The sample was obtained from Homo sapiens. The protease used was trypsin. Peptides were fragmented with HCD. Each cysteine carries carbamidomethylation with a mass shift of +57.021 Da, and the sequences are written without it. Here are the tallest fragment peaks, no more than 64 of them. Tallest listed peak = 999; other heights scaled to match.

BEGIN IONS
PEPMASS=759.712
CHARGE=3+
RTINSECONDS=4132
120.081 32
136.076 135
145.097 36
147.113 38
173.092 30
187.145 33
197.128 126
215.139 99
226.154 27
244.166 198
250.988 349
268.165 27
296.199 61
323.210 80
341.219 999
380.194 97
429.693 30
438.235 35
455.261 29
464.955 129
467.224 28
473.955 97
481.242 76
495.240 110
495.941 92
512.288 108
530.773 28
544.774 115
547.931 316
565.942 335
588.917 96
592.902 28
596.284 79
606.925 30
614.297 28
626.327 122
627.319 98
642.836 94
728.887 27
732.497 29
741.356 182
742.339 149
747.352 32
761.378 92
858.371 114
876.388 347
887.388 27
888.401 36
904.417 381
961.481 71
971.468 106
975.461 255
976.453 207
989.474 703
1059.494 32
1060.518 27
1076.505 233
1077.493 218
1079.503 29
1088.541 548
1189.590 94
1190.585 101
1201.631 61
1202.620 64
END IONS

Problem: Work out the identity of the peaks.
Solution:
y1+ +K	147.113
y2+ +P	244.166
y3+ +P	341.219
y4+ +N	455.261
y5+ +G	512.288
y6+ +N	626.327
y7+ +D	741.356
y8+ +Y	904.417
y9+ +A	975.461
y10+ +T	1076.505
y11+ +L	1189.590
b3+ +EIH	380.194
b4+ +S	467.224
b5+ +F	614.297
b7+ +FD	876.388
b8+ +L	989.474
b8++	495.240
b9+ +V	1088.541
b9++	544.774
b10+ +L	1201.631
y2-H2O+	226.154
y3-H2O+	323.210
y4-NH3+	438.235
y8-NH3+	887.388
b5-H2O+	596.284
b7-H2O+	858.371
b7-H2O++	429.693
b8-H2O+	971.468
b11-H2O++	642.836
a2+	215.139
a8+	961.481
internal-TA-CO	145.097
internal-TA	173.092
imm. F	120.081
imm. Y	136.076
y11+ 13C	1190.585

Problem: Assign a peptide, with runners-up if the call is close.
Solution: EIHSFFDLVLTAYDNGNPPK [very strong]

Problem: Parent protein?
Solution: Protocadherin-12 (PCDH12, Q9NPG4), residues 205 to 224.

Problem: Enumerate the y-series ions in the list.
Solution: y1, y2, y3, y4, y5, y6, y7, y8, y9, y10 and y11.

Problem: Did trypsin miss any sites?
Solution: None.